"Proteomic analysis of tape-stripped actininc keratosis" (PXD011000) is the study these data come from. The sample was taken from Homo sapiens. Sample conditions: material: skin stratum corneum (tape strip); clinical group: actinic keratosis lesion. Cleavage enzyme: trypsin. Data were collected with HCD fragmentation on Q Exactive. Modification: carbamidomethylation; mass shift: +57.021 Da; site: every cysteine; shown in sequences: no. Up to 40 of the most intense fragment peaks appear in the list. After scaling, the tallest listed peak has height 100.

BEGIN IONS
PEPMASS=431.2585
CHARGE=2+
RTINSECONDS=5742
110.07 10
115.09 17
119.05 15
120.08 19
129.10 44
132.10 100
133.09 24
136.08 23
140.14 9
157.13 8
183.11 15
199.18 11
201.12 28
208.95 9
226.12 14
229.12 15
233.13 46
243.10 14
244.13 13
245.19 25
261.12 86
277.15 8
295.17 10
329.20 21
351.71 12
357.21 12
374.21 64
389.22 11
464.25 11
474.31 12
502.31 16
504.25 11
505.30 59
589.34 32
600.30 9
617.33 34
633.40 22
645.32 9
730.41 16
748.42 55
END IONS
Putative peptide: IDKPYLL
Estimated confidence: very high
Elemental formula: C42H68N8O11; Share of listed intensity explained: 71%; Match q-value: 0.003; Organism: Homo sapiens; Neutral mass: 860.502 Da
Peak annotations: 132.10 = y1 | 245.19 = y2 | 505.30 = y4 | 633.40 = y5 | 748.42 = y6 | 229.12 = b2 | 357.21 = b3 | 617.33 = b5 | 730.41 = b6 | 600.30 = b5-NH3 | 201.12 = a2 | 589.34 = a5 | 233.13 = internal PY-CO | 244.13 = internal DK | 261.12 = internal PY | 277.15 = internal YL | 374.21 = internal PYL | 389.22 = internal KPY | 502.31 = internal KPYL | 504.25 = internal DKPY | 136.08 = Y immonium